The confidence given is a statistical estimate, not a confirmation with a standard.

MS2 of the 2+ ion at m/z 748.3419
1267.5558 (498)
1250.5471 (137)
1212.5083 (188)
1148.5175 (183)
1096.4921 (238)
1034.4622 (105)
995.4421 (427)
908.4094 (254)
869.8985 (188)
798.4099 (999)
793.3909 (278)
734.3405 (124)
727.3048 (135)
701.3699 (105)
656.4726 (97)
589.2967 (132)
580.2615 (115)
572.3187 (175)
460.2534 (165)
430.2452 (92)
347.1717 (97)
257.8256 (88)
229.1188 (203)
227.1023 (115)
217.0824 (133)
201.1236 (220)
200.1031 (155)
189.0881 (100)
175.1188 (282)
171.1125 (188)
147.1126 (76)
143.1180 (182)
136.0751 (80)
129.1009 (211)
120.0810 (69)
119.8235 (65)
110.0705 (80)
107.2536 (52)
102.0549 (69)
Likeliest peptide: VEGNTSDGFELGDR (good, 90%)
Formula: C61H94N18O26
Precursor mass error: +7.1 ppm
Explained intensity: 50%
Bond coverage: 9 of 13
Source protein: Uncharacterized protein (TGME49_285250, A0A125YR93)
Location: 978-991
Observed mass: 1494.669 Da
Order not shown by the fragments: V1-E2, G3-N4, G8-F9, G12-D13
What each peak is:
* 175.12 = y1
* 347.17 = y3
* 460.25 = y4
* 589.30 = y5
* 793.39 = y7
* 908.41 = y8
* 995.44 = y9
* 1096.49 = y10
* 1267.56 = y12
* 229.12 = b2
* 1250.55 = y12-NH3
* 201.12 = a2
* 143.12 = LG-CO internal
* 171.11 = LG internal
* 189.09 = TS internal
* 102.05 = Imm-E
* 120.08 = Imm-F

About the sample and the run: Origin (species): Toxoplasma gondii ME49. Recorded for this sample: strain: ME49; extract: in-gel tryptic digest. Enzyme used for proteolysis: trypsin. Note that the instrument was Orbitrap Eclipse.